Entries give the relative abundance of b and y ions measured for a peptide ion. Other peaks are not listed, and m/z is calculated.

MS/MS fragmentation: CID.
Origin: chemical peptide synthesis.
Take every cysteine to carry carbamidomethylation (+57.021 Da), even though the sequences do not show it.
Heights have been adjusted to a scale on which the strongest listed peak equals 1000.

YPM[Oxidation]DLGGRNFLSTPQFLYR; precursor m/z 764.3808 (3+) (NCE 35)
m=226.137 i=11 y3²⁺
m=261.123 i=45 b2
m=338.182 i=45 y2
m=363.700 i=8 y5²⁺
m=408.159 i=22 b3
m=412.227 i=338 y6²⁺
m=451.266 i=46 y3
m=453.711 i=31 b8²⁺
m=462.751 i=94 y7²⁺
m=506.267 i=23 y8²⁺
m=510.732 i=62 b9²⁺
m=523.186 i=111 b4
m=584.266 i=153 b10²⁺
m=598.335 i=143 y4
m=636.270 i=152 b5
m=636.343 i=152 y10²⁺
m=640.808 i=388 b11²⁺
m=684.324 i=81 b12²⁺
m=693.291 i=15 b6
m=693.364 i=15 y11²⁺
m=726.393 i=282 y5
m=734.848 i=208 b13²⁺
m=750.313 i=38 b7
m=771.415 i=11 y12²⁺
m=783.375 i=12 b14²⁺
m=823.446 i=1000 y6
m=828.436 i=772 y14²⁺
m=847.404 i=42 b15²⁺
m=884.978 i=474 y15²⁺
m=906.414 i=34 b8
m=920.938 i=6 b16²⁺
m=924.494 i=231 y7
m=1011.526 i=763 y8
m=1016.009 i=610 y17²⁺
m=1020.457 i=39 b9
m=1059.012 i=22 b18²⁺
m=1064.536 i=82 y18²⁺
m=1124.610 i=128 y9
m=1167.525 i=20 b10
m=1271.678 i=11 y10
m=1280.609 i=29 b11
m=1367.641 i=25 b12
m=1385.721 i=4 y11
m=1468.689 i=50 b13

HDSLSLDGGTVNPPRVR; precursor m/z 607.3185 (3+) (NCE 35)
m=175.119 i=7 y1
m=227.108 i=2 b4²⁺
m=253.093 i=202 b2
m=264.174 i=3 y4²⁺
m=274.187 i=7 y2
m=312.701 i=31 y5²⁺
m=327.166 i=6 b6²⁺
m=340.125 i=30 b3
m=369.722 i=23 y6²⁺
m=384.680 i=1 b7²⁺
m=413.190 i=5 b8²⁺
m=419.256 i=12 y7²⁺
m=430.288 i=9 y3
m=453.209 i=30 b4
m=469.780 i=17 y8²⁺
m=492.225 i=13 b10²⁺
m=498.291 i=15 y9²⁺
m=526.802 i=578 y10²⁺
m=527.341 i=247 y4
m=540.241 i=29 b5
m=541.759 i=4 b11²⁺
m=584.315 i=120 y11²⁺
m=598.781 i=36 b12²⁺
m=624.394 i=50 y5
m=640.857 i=72 y12²⁺
m=647.307 i=4 b13²⁺
m=653.325 i=22 b6
m=684.373 i=166 y13²⁺
m=740.915 i=195 y14²⁺
m=768.352 i=128 b7
m=773.884 i=33 b15²⁺
m=784.431 i=1000 y15²⁺
m=823.418 i=30 b16²⁺
m=825.374 i=12 b8
m=837.505 i=9 y7
m=841.945 i=686 y16²⁺
m=882.395 i=29 b9
m=938.553 i=1 y8
m=983.443 i=14 b10
m=995.574 i=5 y9
m=1052.596 i=1 y10
m=1082.511 i=5 b11
m=1196.554 i=8 b12
m=1480.823 i=1 y14

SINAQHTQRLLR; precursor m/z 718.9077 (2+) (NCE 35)
m=288.203 i=100 y2
m=315.166 i=163 b3
m=326.164 i=11 b6²⁺
m=376.688 i=3 b7²⁺
m=386.203 i=192 b4
m=401.287 i=233 y3
m=462.280 i=120 y7²⁺
m=514.262 i=73 b5
m=518.768 i=229 b9²⁺
m=526.310 i=132 y8²⁺
m=557.388 i=47 y4
m=561.828 i=369 y9²⁺
m=575.310 i=417 b10²⁺
m=618.850 i=184 y10²⁺
m=631.852 i=423 b11²⁺
m=651.321 i=372 b6
m=675.392 i=378 y11²⁺
m=685.447 i=113 y5
m=752.369 i=107 b7
m=786.494 i=110 y6
m=880.427 i=69 b8
m=923.553 i=125 y7
m=1036.528 i=236 b9
m=1051.612 i=32 y8
m=1122.649 i=104 y9
m=1149.612 i=133 b10
m=1236.692 i=21 y10
m=1262.696 i=1000 b11
m=1349.776 i=5 y11

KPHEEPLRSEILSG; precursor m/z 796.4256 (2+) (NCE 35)
m=226.155 i=21 b2
m=276.155 i=8 y3
m=363.214 i=8 b3
m=381.211 i=1 y7²⁺
m=389.239 i=3 y4
m=416.222 i=1 b7²⁺
m=486.280 i=4 y9²⁺
m=492.257 i=19 b4
m=494.272 i=5 b8²⁺
m=518.282 i=4 y5
m=605.314 i=4 y6
m=615.322 i=6 y11²⁺
m=621.299 i=57 b5
m=658.852 i=131 b11²⁺
m=683.852 i=1000 y12²⁺
m=715.394 i=301 b12²⁺
m=718.352 i=4 b6
m=732.378 i=214 y13²⁺
m=758.910 i=129 b13²⁺
m=761.415 i=19 y7
m=831.436 i=7 b7
m=874.499 i=5 y8
m=971.552 i=240 y9
m=987.537 i=12 b8
m=1074.569 i=6 b9
m=1100.595 i=155 y10
m=1203.612 i=11 b10
m=1229.637 i=219 y11
m=1316.696 i=13 b11
m=1366.696 i=245 y12
m=1429.780 i=3 b12
m=1463.749 i=23 y13

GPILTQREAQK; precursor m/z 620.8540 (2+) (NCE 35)
m=268.166 i=277 b3
m=275.171 i=82 y2
m=316.180 i=8 y5²⁺
m=346.208 i=232 y3
m=381.250 i=159 b4
m=383.732 i=48 b7²⁺
m=430.733 i=102 y7²⁺
m=448.253 i=61 b8²⁺
m=475.251 i=106 y4
m=482.297 i=359 b5
m=483.772 i=146 b9²⁺
m=487.275 i=614 y8²⁺
m=547.801 i=258 b10²⁺
m=592.343 i=682 y10²⁺
m=610.356 i=166 b6
m=631.352 i=226 y5
m=759.411 i=297 y6
m=766.457 i=202 b7
m=860.458 i=1000 y7
m=895.500 i=478 b8
m=966.537 i=748 b9
m=973.543 i=383 y8
m=1086.627 i=120 y9
m=1094.595 i=690 b10

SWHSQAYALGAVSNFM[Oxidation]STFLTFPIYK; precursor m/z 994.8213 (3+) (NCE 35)
m=310.176 i=88 y2
m=334.194 i=8 y5²⁺
m=349.156 i=55 b6²⁺
m=411.178 i=50 b3
m=423.260 i=45 y3
m=441.260 i=50 y7²⁺
m=466.206 i=32 b8²⁺
m=498.210 i=51 b4
m=520.313 i=1000 y4
m=565.318 i=82 y9²⁺
m=586.778 i=196 b11²⁺
m=608.834 i=75 y10²⁺
m=626.268 i=73 b5
m=636.312 i=99 b12²⁺
m=667.381 i=732 y5
m=682.352 i=44 y11²⁺
m=697.305 i=130 b6
m=755.886 i=89 y12²⁺
m=768.429 i=649 y6
m=810.384 i=511 b15²⁺
m=856.424 i=366 y14²⁺
m=860.369 i=385 b7
m=881.513 i=608 y7
m=883.901 i=302 b16²⁺
m=927.417 i=233 b17²⁺
m=931.406 i=889 b8
m=941.476 i=223 y16²⁺
m=1026.529 i=44 y18²⁺
m=1028.582 i=346 y8
m=1044.490 i=264 b9
m=1051.475 i=444 b19²⁺
m=1101.511 i=164 b10
m=1129.629 i=357 y9
m=1143.579 i=82 y20²⁺
m=1158.541 i=627 b21²⁺
m=1172.548 i=225 b11
m=1179.098 i=29 y21²⁺
m=1216.661 i=406 y10
m=1232.076 i=898 b22²⁺
m=1271.617 i=375 b12
m=1280.602 i=65 b23²⁺
m=1286.643 i=96 y23²⁺
m=1337.144 i=41 b24²⁺
m=1355.173 i=146 y24²⁺
m=1358.649 i=102 b13
m=1363.697 i=346 y11
m=1418.676 i=194 b25²⁺
m=1448.212 i=34 y25²⁺
m=1472.692 i=43 b14
m=1510.765 i=90 y12
m=1619.760 i=25 b15
m=1624.808 i=38 y13
m=1711.840 i=86 y14
m=1766.796 i=11 b16
m=1810.908 i=34 y15